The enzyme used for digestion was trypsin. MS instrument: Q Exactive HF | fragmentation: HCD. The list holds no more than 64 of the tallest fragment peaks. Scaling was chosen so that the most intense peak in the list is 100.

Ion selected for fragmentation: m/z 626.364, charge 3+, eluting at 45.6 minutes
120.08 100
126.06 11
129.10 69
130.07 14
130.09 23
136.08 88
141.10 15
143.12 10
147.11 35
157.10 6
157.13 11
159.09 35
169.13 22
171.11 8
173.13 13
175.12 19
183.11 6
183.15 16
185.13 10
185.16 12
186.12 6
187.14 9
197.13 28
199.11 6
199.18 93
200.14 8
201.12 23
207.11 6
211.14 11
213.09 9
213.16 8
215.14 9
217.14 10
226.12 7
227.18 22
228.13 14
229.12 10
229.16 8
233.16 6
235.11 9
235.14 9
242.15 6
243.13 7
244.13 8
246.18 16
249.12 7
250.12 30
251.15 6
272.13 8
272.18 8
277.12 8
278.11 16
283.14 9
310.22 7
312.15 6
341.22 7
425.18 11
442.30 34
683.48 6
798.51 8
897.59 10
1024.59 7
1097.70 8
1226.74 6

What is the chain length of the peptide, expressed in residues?
Peptide length = 16 residues.

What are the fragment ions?
y(1) +K at 147.11 | y(2) +V at 246.18 | y(3)++ +V at 173.13 | y(4) +P at 442.30 | y(6) +KI at 683.48 | y(7) +D at 798.51 | y(8) +V at 897.59 | y(10) +SI at 1097.70 | y(11) +E at 1226.74 | b(2) +II at 227.18 | b(3) +N at 341.22 | y(1)-H2O at 129.10 | y(1)-NH3 at 130.09 | y(2)-NH3 at 229.16 | a(2) at 199.18 | int(PV-CO) at 169.13 | int(SI-H2O) at 183.11 | int(IP-CO) at 183.15 | int(IV-CO) at 185.16 | int(PV) at 197.13 | int(IN-CO) at 200.14 | int(SI) at 201.12 | int(IP) at 211.14 | int(IV) at 213.16 | int(IN) at 228.13 | int(DK) at 244.13 | int(FE-CO) at 249.12 | int(NY-CO) at 250.12 | int(FE) at 277.12 | int(NY) at 278.11 | int(IPV) at 310.22 | int(NYF) at 425.18 | immonium F at 120.08 | immonium Y at 136.08

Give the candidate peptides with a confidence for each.
IINYFESIVDKIPVVK (secure)

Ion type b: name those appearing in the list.
b2 and b3.

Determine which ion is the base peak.
Ion immonium F is the peak at m/z 120.08: the immonium ion of phenylalanine.

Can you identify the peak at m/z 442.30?
The identity of the m/z 442.30 peak is y(4): the last 4 residues (PVVK), charge 1+.